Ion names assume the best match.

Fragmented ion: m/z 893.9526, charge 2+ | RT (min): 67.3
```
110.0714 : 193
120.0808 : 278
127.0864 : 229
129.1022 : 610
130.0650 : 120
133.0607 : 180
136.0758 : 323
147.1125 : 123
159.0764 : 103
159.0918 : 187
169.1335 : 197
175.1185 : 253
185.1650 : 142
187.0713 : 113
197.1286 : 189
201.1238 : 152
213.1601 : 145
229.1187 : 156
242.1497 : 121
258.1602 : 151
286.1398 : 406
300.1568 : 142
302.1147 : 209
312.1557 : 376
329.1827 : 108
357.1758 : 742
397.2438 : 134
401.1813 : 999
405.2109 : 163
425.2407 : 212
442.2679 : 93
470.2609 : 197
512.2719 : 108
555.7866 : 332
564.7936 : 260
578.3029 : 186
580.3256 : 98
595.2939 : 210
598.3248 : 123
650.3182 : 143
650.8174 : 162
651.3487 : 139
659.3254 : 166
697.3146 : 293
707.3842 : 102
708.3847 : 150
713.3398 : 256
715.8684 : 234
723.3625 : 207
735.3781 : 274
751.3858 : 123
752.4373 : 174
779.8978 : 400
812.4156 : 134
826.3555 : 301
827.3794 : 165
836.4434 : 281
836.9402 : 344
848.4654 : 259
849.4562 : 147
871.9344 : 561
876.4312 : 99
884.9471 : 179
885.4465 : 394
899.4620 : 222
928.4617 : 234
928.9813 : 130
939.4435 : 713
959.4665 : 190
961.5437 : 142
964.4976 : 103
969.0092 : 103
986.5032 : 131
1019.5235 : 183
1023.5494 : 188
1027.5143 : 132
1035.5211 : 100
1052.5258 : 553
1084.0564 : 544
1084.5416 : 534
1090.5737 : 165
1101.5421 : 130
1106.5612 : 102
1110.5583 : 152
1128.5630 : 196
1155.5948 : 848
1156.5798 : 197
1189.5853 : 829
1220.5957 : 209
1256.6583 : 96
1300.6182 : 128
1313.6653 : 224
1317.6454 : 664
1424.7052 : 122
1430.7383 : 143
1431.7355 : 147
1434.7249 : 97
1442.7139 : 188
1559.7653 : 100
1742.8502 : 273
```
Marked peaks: 175.1185 [y1 +R] | 405.2109 [y3 +TE] | 697.3146 [y5 +YE] | 826.3555 [y6 +E] | 939.4435 [y7 +L] | 1052.5258 [y8 +L] | 1189.5853 [y9 +H] | 595.2939 [y9^2] | 1317.6454 [y10 +Q] | 659.3254 [y10^2] | 1430.7383 [y11 +I] | 715.8684 [y11^2] | 751.3858 [y12^2 +A] | 779.8978 [y13^2 +G] | 836.4434 [y14^2 +L] | 229.1187 [b2 +DL] | 286.1398 [b3 +G] | 357.1758 [b4 +A] | 470.2609 [b5 +I] | 598.3248 [b6 +Q] | 735.3781 [b7 +H] | 848.4654 [b8 +L] | 961.5437 [b9 +L] | 1300.6182 [y10-NH3] | 650.3182 [y10-H2O^2] | 650.8174 [y10-NH3^2] | 201.1238 [a2] | 329.1827 [a4] | 442.2679 [a5] | 707.3842 [a7] | 884.9471 [p-H2O^2] | 885.4465 [p-NH3^2] | 242.1497 [internal LGA] | 110.0714 [immonium H] | 136.0758 [immonium Y] | 836.9402 [y14^2 M+1] | 1431.7355 [y11 M+1]
Peptide: DLGAIQHLLEYETER - near certain
Modified residues: none; Formula: C78H123N21O27; Calculated monoisotopic mass: 1785.8897 Da; Bonds covered: 12 of 14; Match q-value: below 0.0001; Protein: Ubiquinone biosynthesis monooxygenase COQ6, mitochondrial (COQ6, A0A8D2ZQV7); Organism: Scophthalmus maximus; Measured neutral mass: 1785.891 Da; Stretches of unproven order: Y11-E12, T13-E14

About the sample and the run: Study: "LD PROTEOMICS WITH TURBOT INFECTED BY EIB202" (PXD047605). Source organism: Scophthalmus maximus. Recorded for this sample: material: liver lipid droplets; time: 48 hours post-injection; treatment: PBS injection (control). Peptides were generated by digestion with trypsin. Instrument and fragmentation method: Q Exactive HF, HCD.